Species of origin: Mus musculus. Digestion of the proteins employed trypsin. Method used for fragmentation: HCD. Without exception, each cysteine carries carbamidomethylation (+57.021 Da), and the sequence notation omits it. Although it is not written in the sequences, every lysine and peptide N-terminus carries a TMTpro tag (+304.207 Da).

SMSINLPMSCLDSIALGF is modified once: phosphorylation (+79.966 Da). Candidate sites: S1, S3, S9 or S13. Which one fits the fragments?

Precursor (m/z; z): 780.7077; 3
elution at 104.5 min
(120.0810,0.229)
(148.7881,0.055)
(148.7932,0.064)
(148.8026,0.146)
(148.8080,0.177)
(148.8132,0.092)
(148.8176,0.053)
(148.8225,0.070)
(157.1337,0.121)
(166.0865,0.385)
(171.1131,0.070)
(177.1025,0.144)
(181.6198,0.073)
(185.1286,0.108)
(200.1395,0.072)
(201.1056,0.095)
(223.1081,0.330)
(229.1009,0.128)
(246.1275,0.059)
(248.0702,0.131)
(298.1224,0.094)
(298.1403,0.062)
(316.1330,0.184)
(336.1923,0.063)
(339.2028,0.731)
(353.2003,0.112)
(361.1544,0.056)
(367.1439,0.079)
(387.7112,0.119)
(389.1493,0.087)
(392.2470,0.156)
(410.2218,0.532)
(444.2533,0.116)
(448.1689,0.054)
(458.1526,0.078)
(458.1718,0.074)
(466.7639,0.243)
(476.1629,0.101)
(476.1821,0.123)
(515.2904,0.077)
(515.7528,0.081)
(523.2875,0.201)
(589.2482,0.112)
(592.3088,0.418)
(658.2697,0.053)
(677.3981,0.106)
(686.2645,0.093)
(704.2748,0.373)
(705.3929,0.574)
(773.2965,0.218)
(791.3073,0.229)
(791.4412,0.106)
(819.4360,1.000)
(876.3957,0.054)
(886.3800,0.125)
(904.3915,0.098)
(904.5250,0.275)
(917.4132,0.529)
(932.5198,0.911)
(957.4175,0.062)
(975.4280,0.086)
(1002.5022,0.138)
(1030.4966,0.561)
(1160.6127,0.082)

With the modification on S3 there is a fit to b1 at 392.2470 and b2 at 523.2875; with it on S1 there is not. Placement on S3 fits b5 at 917.4132 and b6 at 1030.4966; placement on S9 does not. Looking at b5 at 917.4132 and b6 at 1030.4966, the match is with S3, not with S13. Localized to S3: SMS(+79.97)INLPMSCLDSIALGF.

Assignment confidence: firm, 99%
Annotated peaks: 166.0865: y1, 223.1081: y2, 336.1923: y3, 392.2470: b1, 523.2875: b2, 917.4132: b5, 1030.4966: b6, 592.3088: b3-H3PO4, 705.3929: b4-H3PO4, 819.4360: b5-H3PO4, 932.5198: b6-H3PO4, 1160.6127: b8-H3PO4, 1002.5022: a6, 157.1337: int(IA-CO), 171.1131: int(LG), 185.1286: int(IA), 201.1056: int(PM-CO), 229.1009: int(PM), 248.0702: int(SC), 298.1224: int(PMS-H2O), 316.1330: int(PMS), 361.1544: int(SCL), 389.1493: int(CLD), 476.1629: int(PMSC), 476.1821: int(SCLD), 589.2482: int(PMSCL), 704.2748: int(PMSCLD), 120.0810: imm. F